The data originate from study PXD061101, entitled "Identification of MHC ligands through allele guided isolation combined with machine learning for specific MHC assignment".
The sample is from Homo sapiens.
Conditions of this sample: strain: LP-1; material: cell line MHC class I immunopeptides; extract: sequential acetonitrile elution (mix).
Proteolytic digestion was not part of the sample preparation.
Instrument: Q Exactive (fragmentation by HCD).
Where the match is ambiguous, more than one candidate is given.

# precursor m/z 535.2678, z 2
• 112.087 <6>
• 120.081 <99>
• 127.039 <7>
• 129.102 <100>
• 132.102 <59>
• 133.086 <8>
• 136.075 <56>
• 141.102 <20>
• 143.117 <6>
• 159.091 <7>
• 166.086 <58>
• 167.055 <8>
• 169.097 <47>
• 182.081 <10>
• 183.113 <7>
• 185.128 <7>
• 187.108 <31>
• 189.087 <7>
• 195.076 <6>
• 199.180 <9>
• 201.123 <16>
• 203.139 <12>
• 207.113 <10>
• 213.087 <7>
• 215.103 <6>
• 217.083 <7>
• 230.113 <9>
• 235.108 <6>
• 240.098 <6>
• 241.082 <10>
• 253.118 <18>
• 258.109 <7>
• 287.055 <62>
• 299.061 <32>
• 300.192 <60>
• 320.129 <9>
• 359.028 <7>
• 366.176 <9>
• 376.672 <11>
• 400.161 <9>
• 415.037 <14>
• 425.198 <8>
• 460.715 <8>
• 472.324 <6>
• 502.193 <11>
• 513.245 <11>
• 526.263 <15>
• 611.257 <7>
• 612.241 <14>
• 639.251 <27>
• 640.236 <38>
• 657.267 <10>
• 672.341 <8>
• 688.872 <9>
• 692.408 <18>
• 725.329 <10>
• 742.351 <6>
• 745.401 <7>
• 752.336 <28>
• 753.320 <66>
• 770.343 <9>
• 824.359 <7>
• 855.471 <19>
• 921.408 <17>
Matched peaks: 120.081 [immonium F]; 132.102 [y1]; 141.102 [int. PA-CO]; 169.097 [int. PA]; 185.128 [y2-H2O]; 203.139 [y2]; 230.113 [a2]; 240.098 [b2-H2O]; 241.082 [b2-NH3]; 258.109 [b2]; 300.192 [y3]; 320.129 [b5-H2O 2+]; 366.176 [int. DHL]; 376.672 [b6-H2O 2+]; 400.161 [int. FDH]; 425.198 [b7-H2O 2+]; 460.715 [b8-H2O 2+]; 502.193 [b4-H2O]; 513.245 [int. FDHL]; 526.263 [precursor-H2O 2+]; 639.251 [b5-H2O]; 640.236 [b5-NH3]; 657.267 [b5]; 742.351 [a6]; 752.336 [b6-H2O]; 753.320 [b6-NH3]; 770.343 [b6]; 921.408 [b8-NH3]
Rank 1: QEFDHLPAL
Probability: 99%
Competing matches: none found
Monoisotopic mass: 1068.5240 Da
Error: -2.8 ppm
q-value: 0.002
From protein: Crk-like protein (CRKL, P46109)
Residues: 76-84
Taxon: Homo sapiens
Observed mass: 1068.521 Da
Order taken from the database: Q1-E2, F3-H5